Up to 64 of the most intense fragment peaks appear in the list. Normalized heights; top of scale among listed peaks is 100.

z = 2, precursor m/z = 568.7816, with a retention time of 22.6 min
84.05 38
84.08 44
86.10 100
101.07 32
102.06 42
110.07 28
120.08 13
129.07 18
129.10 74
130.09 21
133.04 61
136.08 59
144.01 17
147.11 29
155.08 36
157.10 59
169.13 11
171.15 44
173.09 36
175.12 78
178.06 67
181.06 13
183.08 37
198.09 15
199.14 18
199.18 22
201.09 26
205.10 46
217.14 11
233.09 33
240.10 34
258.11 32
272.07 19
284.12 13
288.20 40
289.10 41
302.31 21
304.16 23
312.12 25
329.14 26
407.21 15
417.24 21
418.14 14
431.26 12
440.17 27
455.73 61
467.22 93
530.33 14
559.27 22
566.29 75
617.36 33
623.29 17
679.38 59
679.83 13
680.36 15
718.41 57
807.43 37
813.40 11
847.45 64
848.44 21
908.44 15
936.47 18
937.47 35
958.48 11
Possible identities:
* EAEQLVYER [99%]
Modified residues: none
Chemical formula: C49H77N13O18
Monoisotopic mass: 1135.5510 Da
Mass error: -2.0 ppm
Matched intensity: 38%
Cleavages seen: 7 of 8
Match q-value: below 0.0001
Protein match: Protein 21.1 (QR46_3040, A0A132NS83)
Residues: 443-451
Species: Giardia duodenalis
Interpreted peaks:
84.05 38 Imm-E-H2O
84.08 44 ?
86.10 100 Imm-L/I
101.07 32 Imm-Q
102.06 42 a1
110.07 28 ?
120.08 13 ?
129.07 18 ?
129.10 74 ?
130.09 21 ?
133.04 61 ?
136.08 59 Imm-Y
144.01 17 ?
147.11 29 ?
155.08 36 ?
157.10 59 ?
169.13 11 ?
171.15 44 ?
173.09 36 a2
175.12 78 y1
178.06 67 ?
181.06 13 ?
183.08 37 b2-H2O
198.09 15 ?
199.14 18 ?
199.18 22 ?
201.09 26 b2
205.10 46 ?
217.14 11 ?
233.09 33 ?
240.10 34 ?
258.11 32 ?
272.07 19 ?
284.12 13 ?
288.20 40 ?
289.10 41 ?
302.31 21 ?
304.16 23 y2
312.12 25 b3-H2O
329.14 26 int(AEQ)
407.21 15 ?
417.24 21 ?
418.14 14 ?
431.26 12 ?
440.17 27 b4-H2O
455.73 61 ?
467.22 93 y3
530.33 14 ?
559.27 22 ?
566.29 75 y4
617.36 33 ?
623.29 17 ?
679.38 59 y5
679.83 13 ?
680.36 15 ?
718.41 57 ?
807.43 37 y6
813.40 11 ?
847.45 64 ?
848.44 21 ?
908.44 15 ?
936.47 18 y7
937.47 35 ?
958.48 11 ?

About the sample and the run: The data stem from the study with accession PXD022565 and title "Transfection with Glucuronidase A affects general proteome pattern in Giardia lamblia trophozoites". Species sampled: Giardia duodenalis assemblage B. Experimental condition: strain: WBC6; material: trophozoites; genotype: wild type (untransfected); medium: modified TYI-S-33. Protease: trypsin. MS instrument: Q Exactive HF | fragmentation: HCD.